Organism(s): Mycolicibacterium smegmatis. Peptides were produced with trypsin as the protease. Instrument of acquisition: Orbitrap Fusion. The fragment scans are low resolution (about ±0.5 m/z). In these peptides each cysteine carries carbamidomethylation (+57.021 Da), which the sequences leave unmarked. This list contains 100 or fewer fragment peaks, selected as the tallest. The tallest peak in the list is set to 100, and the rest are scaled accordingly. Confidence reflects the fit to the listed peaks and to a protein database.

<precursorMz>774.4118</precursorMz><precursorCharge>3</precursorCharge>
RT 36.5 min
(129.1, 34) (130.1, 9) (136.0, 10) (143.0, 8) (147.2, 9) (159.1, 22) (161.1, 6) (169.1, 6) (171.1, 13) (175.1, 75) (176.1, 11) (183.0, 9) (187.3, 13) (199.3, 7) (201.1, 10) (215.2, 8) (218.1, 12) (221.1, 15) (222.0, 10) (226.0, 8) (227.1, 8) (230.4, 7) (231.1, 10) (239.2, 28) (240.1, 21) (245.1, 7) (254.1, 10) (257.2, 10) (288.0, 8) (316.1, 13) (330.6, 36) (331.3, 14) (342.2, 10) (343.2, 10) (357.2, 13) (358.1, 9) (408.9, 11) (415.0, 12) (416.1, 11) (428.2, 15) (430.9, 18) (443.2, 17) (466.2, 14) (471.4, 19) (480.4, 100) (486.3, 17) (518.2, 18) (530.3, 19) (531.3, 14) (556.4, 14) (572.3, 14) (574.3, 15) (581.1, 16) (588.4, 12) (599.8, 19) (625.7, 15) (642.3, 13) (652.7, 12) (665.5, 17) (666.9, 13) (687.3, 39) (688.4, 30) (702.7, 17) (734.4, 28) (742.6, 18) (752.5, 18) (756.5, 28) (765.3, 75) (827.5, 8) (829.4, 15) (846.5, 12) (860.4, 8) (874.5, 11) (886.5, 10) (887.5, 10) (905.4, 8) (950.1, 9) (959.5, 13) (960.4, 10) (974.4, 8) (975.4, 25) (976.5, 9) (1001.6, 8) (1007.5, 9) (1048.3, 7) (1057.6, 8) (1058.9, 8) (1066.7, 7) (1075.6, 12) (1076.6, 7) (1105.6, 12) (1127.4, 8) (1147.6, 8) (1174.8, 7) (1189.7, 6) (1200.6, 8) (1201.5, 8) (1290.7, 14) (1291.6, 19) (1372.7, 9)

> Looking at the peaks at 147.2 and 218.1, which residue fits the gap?
Peak-to-peak difference 70.9; matches alanine (A), residue mass 71.0.

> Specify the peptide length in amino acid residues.
25 residues in total.

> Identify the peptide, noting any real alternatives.
#1 STPHSDRPVAVVTGASAGIGAATAK [near certain]

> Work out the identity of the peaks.
y(1)-H2O = 129.1, y(1) = 147.2, a(2) = 161.1, b(2)-H2O = 171.1, y(2)-NH3 = 201.1, y(2) = 218.1, b(9)-H2O(2+) = 480.4, y(6) = 518.2, b(11)(2+) = 574.3, b(13)-H2O(2+) = 665.5, y(10)-NH3 = 829.4, y(10) = 846.5, b(8)-H2O = 860.4, y(21)(2+) = 950.1, b(9)-H2O = 959.5, b(9)-H2O isotope = 960.4, y(12) = 974.4, b(10) = 1048.3, y(13) = 1075.6, y(13) isotope = 1076.6, b(11) = 1147.6, y(14) = 1174.8

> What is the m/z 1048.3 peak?
The signal at m/z 1048.3 is annotated b(10): the first 10 residues (STPHSDRPVA), charge 1+.